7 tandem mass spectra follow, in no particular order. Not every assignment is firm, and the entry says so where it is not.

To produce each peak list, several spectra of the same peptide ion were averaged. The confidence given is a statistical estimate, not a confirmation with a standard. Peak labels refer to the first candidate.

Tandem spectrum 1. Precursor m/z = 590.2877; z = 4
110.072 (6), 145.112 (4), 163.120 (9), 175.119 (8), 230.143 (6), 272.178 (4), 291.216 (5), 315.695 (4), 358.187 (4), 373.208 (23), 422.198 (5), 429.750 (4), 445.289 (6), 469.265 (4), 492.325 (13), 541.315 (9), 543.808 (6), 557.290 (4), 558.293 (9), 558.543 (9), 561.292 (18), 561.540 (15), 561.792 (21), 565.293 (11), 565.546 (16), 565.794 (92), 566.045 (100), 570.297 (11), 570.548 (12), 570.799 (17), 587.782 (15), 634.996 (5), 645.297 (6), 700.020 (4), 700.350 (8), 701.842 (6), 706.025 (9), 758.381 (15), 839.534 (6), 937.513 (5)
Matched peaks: 175.119 (y1), 230.143 (y3^2+), 587.782 (y9^2+), 645.297 (y10^2+), 701.842 (y11^2+), 758.381 (y12^2+), 634.996 (y14^3+), 422.198 (b5^2+), 358.187 (b3-H3PO4), 315.695 (b4-H3PO4^2+), 373.208 (b5-H3PO4^2+), 429.750 (b6-H3PO4^2+), 543.808 (b8-H3PO4^2+), 565.794 (precursor-H3PO4^4+), 145.112 (intact tag), 566.045 (precursor-H3PO4^4+ M+1)
Top hit: [iTRAQ4plex]-GS[Phospho]SK[iTRAQ4plex]DLLDNQSQEEQRR, 0.50 or [iTRAQ4plex]-GSS[Phospho]K[iTRAQ4plex]DLLDNQSQEEQRR, 0.45
Protein's organism: Mus musculus

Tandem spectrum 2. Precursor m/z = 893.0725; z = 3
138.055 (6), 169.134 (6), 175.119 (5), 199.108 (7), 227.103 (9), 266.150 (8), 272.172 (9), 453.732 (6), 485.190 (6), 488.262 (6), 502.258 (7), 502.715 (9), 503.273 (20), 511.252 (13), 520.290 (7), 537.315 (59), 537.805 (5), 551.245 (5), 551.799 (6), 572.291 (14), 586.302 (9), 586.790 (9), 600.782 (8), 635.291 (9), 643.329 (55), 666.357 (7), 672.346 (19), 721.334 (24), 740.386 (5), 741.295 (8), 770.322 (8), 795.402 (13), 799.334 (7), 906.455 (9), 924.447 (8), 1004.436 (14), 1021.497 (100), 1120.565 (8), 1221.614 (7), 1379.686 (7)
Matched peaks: 175.119 (y1), 272.172 (y2), 537.315 (y5), 666.357 (y6), 795.402 (y7), 924.447 (y8), 1021.497 (y9), 511.252 (y9^2+), 1120.565 (y10), 1221.614 (y11), 1379.686 (y13), 503.273 (b3), 520.290 (y5-NH3), 572.291 (b4-H3PO4), 643.329 (b5-H3PO4), 740.386 (b6-H3PO4), 551.245 (b9-H3PO4^2+), 600.782 (b10-H3PO4^2+), 770.322 (b13-H2O^2+), 199.108 (int PE-CO), 227.103 (int PE), 266.150 (int APP), 485.190 (int PEEE)
Top hit: [iTRAQ4plex]-RSDS[Phospho]APPS[Phospho]PVSATVPEEEPPAPR, 0.95
Calculated mass: 2676.1955 Da | Protein's organism: Mus musculus

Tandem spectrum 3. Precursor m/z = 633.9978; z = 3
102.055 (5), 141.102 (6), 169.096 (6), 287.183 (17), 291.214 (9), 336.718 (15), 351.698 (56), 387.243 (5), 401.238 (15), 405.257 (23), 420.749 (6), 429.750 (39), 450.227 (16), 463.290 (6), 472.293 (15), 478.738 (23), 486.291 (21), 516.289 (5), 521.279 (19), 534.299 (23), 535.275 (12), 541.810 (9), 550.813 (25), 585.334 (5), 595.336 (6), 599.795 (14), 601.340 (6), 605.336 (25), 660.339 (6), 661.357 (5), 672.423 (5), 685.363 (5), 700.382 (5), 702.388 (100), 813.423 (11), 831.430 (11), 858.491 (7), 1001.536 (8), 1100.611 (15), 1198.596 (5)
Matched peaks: 291.214 (y1), 405.257 (y2), 534.299 (y3), 605.336 (y4), 702.388 (y5), 351.698 (y5^2+), 831.430 (y6), 1001.536 (y8), 450.227 (b5^2+), 478.738 (b6^2+), 535.275 (b7^2+), 1198.596 (b8), 599.795 (b8^2+), 387.243 (y2-H2O), 516.289 (y3-H2O), 685.363 (y5-NH3), 813.423 (y6-H2O), 287.183 (b3-H3PO4^2+), 672.423 (b4-H3PO4), 336.718 (b4-H3PO4^2+), 401.238 (b5-H3PO4^2+), 858.491 (b6-H3PO4), 429.750 (b6-H3PO4^2+), 486.291 (b7-H3PO4^2+), 1100.611 (b8-H3PO4), 550.813 (b8-H3PO4^2+), 601.340 (precursor-H3PO4^3+), 141.102 (int PA-CO), 169.096 (int PA), 102.055 (Imm-E)
Top hit: [iTRAQ4plex]-K[iTRAQ4plex]SS[Phospho]VEGLEPAENK[iTRAQ4plex], 0.70 or [iTRAQ4plex]-K[iTRAQ4plex]S[Phospho]SVEGLEPAENK[iTRAQ4plex], 0.25
Protein's organism: Mus musculus

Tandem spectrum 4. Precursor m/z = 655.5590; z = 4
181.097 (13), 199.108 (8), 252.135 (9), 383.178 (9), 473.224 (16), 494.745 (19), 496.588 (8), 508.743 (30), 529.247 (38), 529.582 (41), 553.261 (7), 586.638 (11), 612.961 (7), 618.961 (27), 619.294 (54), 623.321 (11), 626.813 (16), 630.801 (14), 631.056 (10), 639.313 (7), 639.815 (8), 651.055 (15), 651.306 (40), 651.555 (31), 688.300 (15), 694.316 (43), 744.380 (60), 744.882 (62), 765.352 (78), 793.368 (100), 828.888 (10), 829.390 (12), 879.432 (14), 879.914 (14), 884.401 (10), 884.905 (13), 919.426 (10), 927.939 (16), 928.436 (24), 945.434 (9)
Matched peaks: 688.300 (y11^2+), 793.368 (y13^2+), 529.247 (y13^3+), 828.888 (y14^2+), 927.939 (y16^2+), 618.961 (y16^3+), 694.316 (b5), 765.352 (b6), 639.313 (y11-H3PO4^2+), 744.380 (y13-H3PO4^2+), 919.426 (y16-NH3^2+), 651.055 (precursor-H2O^4+), 651.306 (precursor-NH3^4+), 181.097 (int PT-H2O), 199.108 (int PT), 529.582 (y13^3+ M+1), 619.294 (y16^3+ M+1), 639.815 (y11-H3PO4^2+ M+1), 651.555 (precursor-NH3^4+ M+1), 744.882 (y13-H3PO4^2+ M+1), 829.390 (y14^2+ M+1), 928.436 (y16^2+ M+1)
Top hit: [iTRAQ4plex]-DFASEAPTAPLSDAC[Carbamidomethyl]PLS[Phospho]PHRR, 0.85
Calculated mass: 2618.2070 Da | Protein's organism: Mus musculus

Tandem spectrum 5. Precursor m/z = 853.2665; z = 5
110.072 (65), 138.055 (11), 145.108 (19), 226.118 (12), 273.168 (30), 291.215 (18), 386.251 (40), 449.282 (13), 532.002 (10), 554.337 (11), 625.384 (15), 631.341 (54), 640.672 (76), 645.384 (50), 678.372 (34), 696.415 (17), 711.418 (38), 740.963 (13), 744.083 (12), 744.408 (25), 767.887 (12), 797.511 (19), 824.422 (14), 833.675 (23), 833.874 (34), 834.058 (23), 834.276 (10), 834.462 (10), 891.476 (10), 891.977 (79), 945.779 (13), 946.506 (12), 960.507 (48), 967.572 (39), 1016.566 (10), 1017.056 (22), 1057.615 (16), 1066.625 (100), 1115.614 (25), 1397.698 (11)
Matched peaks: 291.215 (y1), 449.282 (y3), 1016.566 (y15^2+), 1115.614 (y17^2+), 744.083 (y17^3+), 273.168 (b1), 386.251 (b2), 554.337 (b4), 625.384 (b5), 696.415 (b6), 834.462 (b14^2+), 891.977 (b15^2+), 960.507 (b16^2+), 640.672 (b16^3+), 1017.056 (b17^2+), 678.372 (b17^3+), 744.408 (b19^3+), 740.963 (y11-H3PO4^2+), 797.511 (y12-H3PO4^2+), 967.572 (y15-H3PO4^2+), 1066.625 (y17-H3PO4^2+), 891.476 (b8-NH3), 833.675 (precursor-H3PO4^5+), 226.118 (int PQ), 110.072 (Imm-H), 145.108 (intact tag), 833.874 (precursor-H3PO4^5+ M+1)
Top hit: [iTRAQ4plex]-QLPAAAPDK[iTRAQ4plex]TEVTGDHIPTPQDLPQRK[iTRAQ4plex]PS[Phospho]LVASK[iTRAQ4plex], 0.65 or [iTRAQ4plex]-QLPAAAPDK[iTRAQ4plex]TEVTGDHIPTPQDLPQRK[iTRAQ4plex]PSLVAS[Phospho]K[iTRAQ4plex], 0.25
Protein's organism: Mus musculus

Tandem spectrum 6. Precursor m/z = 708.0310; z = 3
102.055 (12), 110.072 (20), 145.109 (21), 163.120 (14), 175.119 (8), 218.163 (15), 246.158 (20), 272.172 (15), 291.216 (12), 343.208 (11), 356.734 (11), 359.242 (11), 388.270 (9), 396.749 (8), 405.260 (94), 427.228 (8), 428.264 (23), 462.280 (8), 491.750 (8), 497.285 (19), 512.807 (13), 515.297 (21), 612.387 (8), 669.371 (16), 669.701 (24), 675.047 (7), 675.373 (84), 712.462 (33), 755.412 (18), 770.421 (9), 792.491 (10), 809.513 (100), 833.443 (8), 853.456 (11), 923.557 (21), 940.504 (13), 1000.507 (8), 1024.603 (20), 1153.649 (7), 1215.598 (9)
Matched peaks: 175.119 (y1), 272.172 (y2), 343.208 (y3), 712.462 (y5), 356.734 (y5^2+), 809.513 (y6), 405.260 (y6^2+), 923.557 (y7), 462.280 (y7^2+), 1024.603 (y8), 512.807 (y8^2+), 1153.649 (y9), 755.412 (y13^2+), 246.158 (b1), 359.242 (b2), 792.491 (y6-NH3), 396.749 (y6-NH3^2+), 833.443 (y15-H3PO4^2+), 428.264 (b3-H2O), 515.297 (b4-H3PO4), 770.421 (b7-H3PO4), 1000.507 (b9-H3PO4), 1215.598 (b11-H3PO4), 218.163 (a1), 675.373 (precursor-H3PO4^3+), 102.055 (Imm-E), 145.109 (intact tag)
Top hit: [iTRAQ4plex]-TLSS[Phospho]PTGTETNPPK[iTRAQ4plex]APR, 0.55 or [iTRAQ4plex]-TLS[Phospho]SPTGTETNPPK[iTRAQ4plex]APR, 0.40
Protein's organism: Mus musculus

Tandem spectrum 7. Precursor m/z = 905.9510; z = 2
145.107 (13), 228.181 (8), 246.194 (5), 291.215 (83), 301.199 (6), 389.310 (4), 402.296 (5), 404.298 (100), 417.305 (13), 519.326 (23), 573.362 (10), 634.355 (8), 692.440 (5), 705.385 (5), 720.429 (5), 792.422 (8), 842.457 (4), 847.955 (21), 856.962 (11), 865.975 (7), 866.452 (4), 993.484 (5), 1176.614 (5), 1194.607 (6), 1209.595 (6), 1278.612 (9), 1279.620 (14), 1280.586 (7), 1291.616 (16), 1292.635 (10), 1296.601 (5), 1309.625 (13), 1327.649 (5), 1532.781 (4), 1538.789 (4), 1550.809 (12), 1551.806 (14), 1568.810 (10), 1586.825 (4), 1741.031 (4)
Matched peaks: 291.215 (y1), 404.298 (y2), 519.326 (y3), 634.355 (y4), 705.385 (y5), 792.422 (y6), 993.484 (y8), 417.305 (b1), 1209.595 (y10-H3PO4), 1296.601 (y11-H3PO4), 573.362 (b3-H3PO4), 720.429 (b4-H3PO4), 1194.607 (b9-H3PO4), 1309.625 (b10-H3PO4), 389.310 (a1), 856.962 (precursor-H3PO4^2+), 145.107 (intact tag)
Top hit: [iTRAQ4plex]-K[iTRAQ4plex]SS[Phospho]FSNSADDIK[iTRAQ4plex], 0.80 or [iTRAQ4plex]-K[iTRAQ4plex]S[Phospho]SFSNSADDIK[iTRAQ4plex], 0.10 or [iTRAQ4plex]-K[iTRAQ4plex]SSFS[Phospho]NSADDIK[iTRAQ4plex], 0.05
Protein's organism: Mus musculus

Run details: Sample organism: Mus musculus. Fragmentation was done with HCD.